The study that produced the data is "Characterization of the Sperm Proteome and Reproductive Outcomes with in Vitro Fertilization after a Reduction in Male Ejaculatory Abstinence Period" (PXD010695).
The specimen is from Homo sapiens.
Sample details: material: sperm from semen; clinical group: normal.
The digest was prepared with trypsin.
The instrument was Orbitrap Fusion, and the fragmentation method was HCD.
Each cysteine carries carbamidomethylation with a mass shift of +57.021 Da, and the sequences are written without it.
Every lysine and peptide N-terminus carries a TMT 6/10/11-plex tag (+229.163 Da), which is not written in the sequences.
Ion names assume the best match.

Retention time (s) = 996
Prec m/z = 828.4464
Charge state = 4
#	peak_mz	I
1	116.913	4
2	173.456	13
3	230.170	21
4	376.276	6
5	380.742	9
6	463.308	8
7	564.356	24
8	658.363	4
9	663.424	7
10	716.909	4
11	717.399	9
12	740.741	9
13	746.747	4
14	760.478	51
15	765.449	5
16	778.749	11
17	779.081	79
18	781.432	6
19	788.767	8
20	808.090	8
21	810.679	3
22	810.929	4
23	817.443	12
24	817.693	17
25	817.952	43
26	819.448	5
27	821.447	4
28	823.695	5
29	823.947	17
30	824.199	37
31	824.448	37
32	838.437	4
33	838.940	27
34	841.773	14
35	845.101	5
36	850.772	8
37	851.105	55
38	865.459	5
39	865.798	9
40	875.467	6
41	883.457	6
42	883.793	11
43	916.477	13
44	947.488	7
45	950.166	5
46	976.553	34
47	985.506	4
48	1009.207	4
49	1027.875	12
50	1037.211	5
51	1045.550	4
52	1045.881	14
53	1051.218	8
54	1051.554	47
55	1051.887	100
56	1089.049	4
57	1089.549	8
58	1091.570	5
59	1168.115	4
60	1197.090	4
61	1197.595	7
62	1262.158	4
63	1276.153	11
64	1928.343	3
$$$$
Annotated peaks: y1+ +K 376.276 | y2+ +S 463.308 | y3+ +T 564.356 | y4+ +V 663.424 | y5+ +P 760.478 | y5++ 380.742 | y7+ +SE 976.553 | y8+ +D 1091.570 | y11++ +KGE 817.952 | y12++ +D 875.467 | y15+++ +QKE 788.767 | y17+++ +TE 865.459 | b5+ 717.399 | b7+ +TE 947.488 | b9++ +QK 716.909 | b10++ +E 781.432 | b11++ +D 838.940 | b14+++ +KGE 740.741 | b15++ +D 1168.115 | b15+++ 779.081 | b16+++ +S 808.090 | b17++ +E 1276.153 | b17+++ 851.105 | b18+++ +P 883.457 | b19+++ +V 916.477 | b20+++ +T 950.166 | parent-H2O++++ 823.947 | parent-NH3++++ 824.199 | intact tag 230.170 | parent-NH3++++ 13C 824.448 | y17+++ 13C 865.798 | b18+++ 13C 883.793
Best match: GSTIETEQKEDKGEDSEPVTSK (0.99)
Modifications: only the fixed ones
Elemental formula: C129[13C]16H240N30[15N]4O52
Calculated mass: 3309.7599 Da
Precursor mass error: -1.0 ppm
Share of listed intensity explained: 62%
Bonds covered: 13 of 21
Protein match: Protein enabled homolog (ENAH, Q8N8S7)
Protein positions: 462-483
Taxon: Homo sapiens
Measured neutral mass: 3309.756 Da